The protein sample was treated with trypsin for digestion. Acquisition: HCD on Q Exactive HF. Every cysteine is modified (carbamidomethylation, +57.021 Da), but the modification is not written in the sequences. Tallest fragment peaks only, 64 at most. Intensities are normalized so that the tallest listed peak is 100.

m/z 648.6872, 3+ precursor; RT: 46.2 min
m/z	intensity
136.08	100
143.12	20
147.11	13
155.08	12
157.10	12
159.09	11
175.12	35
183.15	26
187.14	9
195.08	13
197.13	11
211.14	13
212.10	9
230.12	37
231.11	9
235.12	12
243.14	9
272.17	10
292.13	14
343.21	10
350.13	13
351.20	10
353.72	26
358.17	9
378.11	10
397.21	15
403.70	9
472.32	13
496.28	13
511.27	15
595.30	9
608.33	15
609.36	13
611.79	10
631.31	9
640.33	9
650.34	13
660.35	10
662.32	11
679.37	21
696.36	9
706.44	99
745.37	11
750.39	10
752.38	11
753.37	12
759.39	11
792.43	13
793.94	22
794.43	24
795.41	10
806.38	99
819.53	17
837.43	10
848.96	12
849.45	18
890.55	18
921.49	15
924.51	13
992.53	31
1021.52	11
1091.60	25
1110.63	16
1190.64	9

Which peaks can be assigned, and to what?
y1+ 175.12
b2-H2O+ 212.10
b2+ 230.12
y3+ 343.21
b3+ 358.17
y4-NH3+ 397.21
internal PGLEV 496.28
y6+ 608.33
y13++ 660.35
y7+ 679.37
b16-H2O++ 792.43
y16++ 793.94
y17-H2O++ 848.96
y17-NH3++ 849.45
y9+ 921.49
y10+ 992.53
y11+ 1091.60
y12+ 1190.64

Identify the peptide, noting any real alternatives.
- TQQPGLEVVAEIAGHAPAR - 0.99

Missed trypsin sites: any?
The peptide contains none.

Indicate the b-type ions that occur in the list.
b2 and b3.